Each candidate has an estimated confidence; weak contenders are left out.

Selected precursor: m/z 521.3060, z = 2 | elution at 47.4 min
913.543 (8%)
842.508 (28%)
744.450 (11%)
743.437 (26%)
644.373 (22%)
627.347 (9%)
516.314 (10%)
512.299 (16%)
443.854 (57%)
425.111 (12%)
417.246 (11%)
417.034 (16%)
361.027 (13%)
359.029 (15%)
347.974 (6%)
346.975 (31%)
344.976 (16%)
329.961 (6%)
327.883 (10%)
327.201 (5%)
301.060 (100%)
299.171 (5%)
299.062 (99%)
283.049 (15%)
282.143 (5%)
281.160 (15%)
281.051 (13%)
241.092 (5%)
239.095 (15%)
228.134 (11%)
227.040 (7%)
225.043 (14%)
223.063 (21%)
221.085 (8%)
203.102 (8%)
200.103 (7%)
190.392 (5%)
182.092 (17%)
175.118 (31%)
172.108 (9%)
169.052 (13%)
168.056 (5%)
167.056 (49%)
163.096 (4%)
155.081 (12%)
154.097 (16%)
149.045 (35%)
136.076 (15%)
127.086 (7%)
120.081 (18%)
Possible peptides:
- QAVVQVLER - high, 99%
Mods: none | Calculated monoisotopic mass: 1040.5978 Da | Error: -0.4 ppm | Intensity explained: 24% | Bonds covered: 7 of 8 | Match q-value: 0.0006 | Species: Salpingoeca rosetta | Observed mass: 1040.597 Da | Stretches of unproven order: L7-E8
Ion assignments: y1 175.118; y7 842.508; y6 743.437; y5 644.373; b2-18 182.092; prec-18^2 512.299; b3-18 281.160; y3 417.246; y4 516.314; a2 172.108; y5-17 627.347; y8 913.543; b2 200.103; b3 299.171; int VVQ 327.201; b3-17 282.143

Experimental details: Enzyme used for proteolysis: trypsin.